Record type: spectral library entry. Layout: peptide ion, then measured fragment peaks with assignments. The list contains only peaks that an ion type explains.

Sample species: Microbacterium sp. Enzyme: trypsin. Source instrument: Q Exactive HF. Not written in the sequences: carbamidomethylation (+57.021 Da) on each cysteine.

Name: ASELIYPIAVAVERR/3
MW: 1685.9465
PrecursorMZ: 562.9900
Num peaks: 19
131.0818 33 a2
136.0760 78 imm. Y
141.0661 77 b2-H2O
158.0929 44 y1-NH3
159.0767 50 b2
175.1189 100 y1
270.1089 86 b3-H2O
282.1817 13 int PIA
288.1188 60 b3
330.1675 10 int SEL
331.2203 34 y2
383.1937 8 b4-H2O
401.2028 23 b4
505.8089 13 y9 2+
587.3387 13 y10 2+
643.8856 12 y11 2+
783.4486 13 y7-NH3
800.4740 10 y7
1010.6085 27 y9
Estimated confidence: 0.99